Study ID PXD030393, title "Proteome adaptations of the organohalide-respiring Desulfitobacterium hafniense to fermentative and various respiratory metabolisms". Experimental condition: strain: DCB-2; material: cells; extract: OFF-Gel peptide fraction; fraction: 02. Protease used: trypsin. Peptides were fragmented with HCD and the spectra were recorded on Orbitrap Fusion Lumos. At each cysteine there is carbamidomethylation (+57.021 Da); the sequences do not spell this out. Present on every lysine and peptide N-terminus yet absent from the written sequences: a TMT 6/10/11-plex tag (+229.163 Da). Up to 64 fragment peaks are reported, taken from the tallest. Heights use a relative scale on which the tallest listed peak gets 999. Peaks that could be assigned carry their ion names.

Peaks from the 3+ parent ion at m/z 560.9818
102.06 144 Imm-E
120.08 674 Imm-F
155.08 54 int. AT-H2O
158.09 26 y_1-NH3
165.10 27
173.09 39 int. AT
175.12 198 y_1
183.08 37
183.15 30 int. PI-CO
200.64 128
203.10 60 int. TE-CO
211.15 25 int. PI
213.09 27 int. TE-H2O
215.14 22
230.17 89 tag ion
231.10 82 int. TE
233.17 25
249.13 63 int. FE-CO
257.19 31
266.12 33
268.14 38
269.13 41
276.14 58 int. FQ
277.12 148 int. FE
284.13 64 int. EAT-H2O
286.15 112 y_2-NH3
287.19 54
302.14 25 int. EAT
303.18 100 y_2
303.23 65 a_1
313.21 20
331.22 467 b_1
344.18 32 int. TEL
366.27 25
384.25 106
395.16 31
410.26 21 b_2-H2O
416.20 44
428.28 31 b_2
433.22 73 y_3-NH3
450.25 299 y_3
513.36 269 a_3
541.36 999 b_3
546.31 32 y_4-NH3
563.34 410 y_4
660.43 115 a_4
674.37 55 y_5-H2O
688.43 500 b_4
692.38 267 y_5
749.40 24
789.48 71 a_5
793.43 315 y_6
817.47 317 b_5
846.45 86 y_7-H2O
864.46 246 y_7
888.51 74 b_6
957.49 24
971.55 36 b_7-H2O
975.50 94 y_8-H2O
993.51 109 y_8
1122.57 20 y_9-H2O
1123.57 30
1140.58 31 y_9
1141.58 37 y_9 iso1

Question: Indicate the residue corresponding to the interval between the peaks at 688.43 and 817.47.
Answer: Gap 129.04: glutamate (E), residue mass 129.04.

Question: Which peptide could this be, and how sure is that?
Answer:
  TPIFEATELFQR (prob. 0.99)

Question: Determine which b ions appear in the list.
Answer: b1, b2, b3, b4, b5 and b6.

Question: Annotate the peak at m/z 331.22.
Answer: The peak at m/z 331.22 belongs to b_1, i.e. the first residue (T), charge 1+.